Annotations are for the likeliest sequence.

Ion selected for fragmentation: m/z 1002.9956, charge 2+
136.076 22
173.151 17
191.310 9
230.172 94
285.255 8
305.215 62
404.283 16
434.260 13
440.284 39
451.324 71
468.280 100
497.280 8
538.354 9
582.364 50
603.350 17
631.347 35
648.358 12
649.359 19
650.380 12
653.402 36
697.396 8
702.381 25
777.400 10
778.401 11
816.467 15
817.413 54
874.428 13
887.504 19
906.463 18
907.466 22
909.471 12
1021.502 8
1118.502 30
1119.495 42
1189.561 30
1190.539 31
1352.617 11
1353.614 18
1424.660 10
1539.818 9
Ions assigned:
ion	m/z
y1	451.324
y2	582.364
y3	653.402
y4	816.467
y5	887.504
b1	468.280
b2	631.347
b3	702.381
b4	817.413
b5	874.428
b7	1118.502
b9	1352.617
a1	440.284
a2	603.350
Y immonium	136.076
intact tag	305.215
b9 isotope	1353.614
Call: (+304.21)-YYADGEDAYAMK(+304.21) (prob. 90%)
Modifications: a TMTpro tag on the N-terminus and a TMTpro tag on K12; Precursor error: -1.5 ppm; Bonds covered: 10 of 11; Measured neutral mass: 2003.977 Da; Order not shown by the fragments: E6-D7

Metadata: Sample: Mus musculus. The sample: material: medial prefrontal cortex. Protein cleavage by trypsin. Instrument = Orbitrap Fusion Lumos.